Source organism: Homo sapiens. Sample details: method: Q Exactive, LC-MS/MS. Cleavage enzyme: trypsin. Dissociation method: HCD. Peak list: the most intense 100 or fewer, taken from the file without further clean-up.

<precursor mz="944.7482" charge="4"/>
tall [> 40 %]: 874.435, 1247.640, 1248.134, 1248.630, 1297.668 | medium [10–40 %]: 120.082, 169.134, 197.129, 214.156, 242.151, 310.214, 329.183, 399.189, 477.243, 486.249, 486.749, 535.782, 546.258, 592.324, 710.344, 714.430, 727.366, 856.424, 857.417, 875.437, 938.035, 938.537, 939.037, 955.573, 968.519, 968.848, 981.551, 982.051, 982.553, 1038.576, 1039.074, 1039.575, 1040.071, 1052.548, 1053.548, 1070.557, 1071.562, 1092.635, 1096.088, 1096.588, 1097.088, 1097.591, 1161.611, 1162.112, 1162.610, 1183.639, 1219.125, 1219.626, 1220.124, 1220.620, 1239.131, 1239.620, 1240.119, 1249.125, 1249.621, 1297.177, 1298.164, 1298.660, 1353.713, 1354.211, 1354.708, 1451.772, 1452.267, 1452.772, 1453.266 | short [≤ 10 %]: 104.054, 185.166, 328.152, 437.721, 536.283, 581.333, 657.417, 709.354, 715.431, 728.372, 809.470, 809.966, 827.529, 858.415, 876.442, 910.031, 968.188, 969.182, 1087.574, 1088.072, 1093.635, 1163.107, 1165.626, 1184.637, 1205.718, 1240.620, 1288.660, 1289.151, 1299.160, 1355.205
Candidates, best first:
1. QLSPTEAFPVLVGDMDNSGSLNAQVIHQLGPGLRSK, 0.99
Monoisotopic mass: 3774.9363 Da
Mass error: +7.2 ppm
Observed mass: 3774.964 Da
Order not shown by the fragments: Q1-L2, P4-A7, P9-V10, G19-L21, N22-V25, Q28-L29, G30-K36
Matched peaks:
y(24)^2+i: 1248.13
y(24)^2+2i: 1248.63
y(24)^2: 1247.64
b(8): 874.44
y(25)^2+i: 1297.67
int. PV: 197.13
y(24)^2+3i: 1249.13
y(21)^2+i: 1096.59
imm(F): 120.08
y(25)^2+2i: 1298.16
y(18)^2+i: 938.54
b(10): 1070.56
y(21)^2: 1096.09
y(20)^2+i: 1039.07
y(20)^2: 1038.58
y(25)^2: 1297.18
int. PVL: 310.21
int. PV-28: 169.13
y(18)^2: 938.04
y(21)^2+2i: 1097.09
b(8)-18: 856.42
y(22)^2+i: 1162.11
y(23)^2+i: 1219.63
y(24)-17^2: 1239.13
y(7): 714.43
y(19)^2+i: 982.05
b(2): 242.15
b(8)+i: 875.44
a(2): 214.16
y(19)^2: 981.55
y(23)^2+2i: 1220.12
b(8)-17: 857.42
b(7): 727.37
y(23)^2: 1219.13
y(28)^2+i: 1452.27
y(26)^2+i: 1354.21
y(18)^2+2i: 939.04
y(20)^2+2i: 1039.58
b(10)+i: 1071.56
y(22)^2: 1161.61
y(10): 1092.64
y(25)^2+3i: 1298.66
y(28)^3+i: 968.52
b(10)-18: 1052.55
y(26)^2+2i: 1354.71
y(22)^2+2i: 1162.61
y(28)^3+2i: 968.85
int. PTEA: 399.19
y(21)^2+3i: 1097.59
y(26)^2: 1353.71
y(9): 955.57
y(28)^2+2i: 1452.77
b(7)-17: 710.34
b(11): 1183.64
y(19)^2+2i: 982.55
b(3): 329.18
y(28)^2: 1451.77
y(28)^2+3i: 1453.27
y(23)^2+3i: 1220.62
int. PTEAF: 546.26
b(10)-18+i: 1053.55
y(20)^2+3i: 1040.07
y(10)+i: 1093.64
y(26)^2+3i: 1355.21
y(11): 1205.72
y(22)^2+3i: 1163.11
y(21)-17^2+i: 1088.07
y(28)^3: 968.19
int. PVLVGD: 581.33
b(7)-18: 709.35
y(7)+i: 715.43
y(15)^2: 809.47
b(7)+i: 728.37
b(11)+i: 1184.64
y(25)-17^2: 1288.66
y(28)^3+3i: 969.18
y(25)-17^2+i: 1289.15
y(15)^2+i: 809.97
int. PTE: 328.15
b(8)+2i: 876.44
b(11)-18: 1165.63
imm(M): 104.05
y(21)-17^2: 1087.57
b(8)-17+i: 858.42